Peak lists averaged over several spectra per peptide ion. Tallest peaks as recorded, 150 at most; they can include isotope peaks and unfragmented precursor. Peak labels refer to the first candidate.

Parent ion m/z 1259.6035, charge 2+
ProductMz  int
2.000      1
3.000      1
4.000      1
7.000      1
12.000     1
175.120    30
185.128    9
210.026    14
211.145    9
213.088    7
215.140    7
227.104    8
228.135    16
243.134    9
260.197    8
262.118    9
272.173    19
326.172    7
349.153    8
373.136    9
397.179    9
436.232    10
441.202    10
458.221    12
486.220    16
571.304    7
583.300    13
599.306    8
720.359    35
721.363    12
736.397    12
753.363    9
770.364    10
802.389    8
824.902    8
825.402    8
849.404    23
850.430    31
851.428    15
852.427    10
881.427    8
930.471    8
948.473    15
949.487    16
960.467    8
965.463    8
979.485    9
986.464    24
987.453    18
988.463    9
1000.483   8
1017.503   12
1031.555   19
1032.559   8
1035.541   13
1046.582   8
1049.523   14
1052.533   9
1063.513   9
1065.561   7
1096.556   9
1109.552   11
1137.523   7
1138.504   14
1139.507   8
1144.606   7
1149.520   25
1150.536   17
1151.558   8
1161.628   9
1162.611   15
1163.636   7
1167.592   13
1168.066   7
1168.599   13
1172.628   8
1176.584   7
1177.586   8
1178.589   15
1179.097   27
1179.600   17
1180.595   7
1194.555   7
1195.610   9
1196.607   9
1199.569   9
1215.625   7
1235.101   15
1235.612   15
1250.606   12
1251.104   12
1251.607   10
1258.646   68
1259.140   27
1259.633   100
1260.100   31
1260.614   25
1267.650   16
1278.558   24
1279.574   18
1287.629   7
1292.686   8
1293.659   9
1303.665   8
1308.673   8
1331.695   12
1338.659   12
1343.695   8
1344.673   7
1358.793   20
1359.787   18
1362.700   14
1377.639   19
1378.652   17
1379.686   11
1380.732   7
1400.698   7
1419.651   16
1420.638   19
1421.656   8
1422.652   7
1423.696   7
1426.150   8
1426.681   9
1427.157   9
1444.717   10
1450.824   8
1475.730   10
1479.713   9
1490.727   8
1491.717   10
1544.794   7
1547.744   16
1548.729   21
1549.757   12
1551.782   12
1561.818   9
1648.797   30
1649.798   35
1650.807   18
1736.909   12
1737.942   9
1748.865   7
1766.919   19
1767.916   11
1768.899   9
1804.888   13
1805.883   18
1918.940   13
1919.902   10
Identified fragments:
436.23,y3 +NRF
583.30,y4 +F
720.36,y5 +H
849.40,y6 +E
986.46,y7 +H
1149.52,y8 +Y
1278.56,y9 +E
1377.64,y10 +V
1490.73,y11 +L
1547.74,y12 +G
1648.80,y13 +T
824.90,y13²⁺
1804.89,y15 +GV
1919.90,y16 +N[Deamidated]
960.47,y16²⁺
1052.53,y18²⁺ +AL
185.13,b2 +LA
486.22,b5 +DDA
599.31,b6 +L
1194.56,y21-NH3²⁺
397.18,b4-H2O
1168.07,b21-H2O²⁺
458.22,a5
571.30,a6
1250.61,prec-H2O²⁺
373.14,internal ADDA
721.36,y5+i
825.40,y13²⁺+i
987.45,y7+i
988.46,y7+2i
1150.54,y8+i
1151.56,y8+2i
1251.10,prec-H2O²⁺+i
1251.61,prec-H2O²⁺+2i
1279.57,y9+i
1378.65,y10+i
1491.72,y11+i
1548.73,y12+i
1549.76,y12+2i
1649.80,y13+i
1650.81,y13+2i
1805.88,y15+i
Candidates:
1. LADDALN[Deamidated]GVTGLVEYHEHFNRF, probability 99%
Molecular formula: C113H164N30O36; Theoretical neutral mass: 2517.1925 Da; Backbone bonds with an ion: 16 of 21; Protein: Uncharacterized N-acetyltransferase YhbS (yhbS, P63417); Organism: Escherichia coli

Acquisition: Taxon: Escherichia coli. Acquired with HCD fragmentation.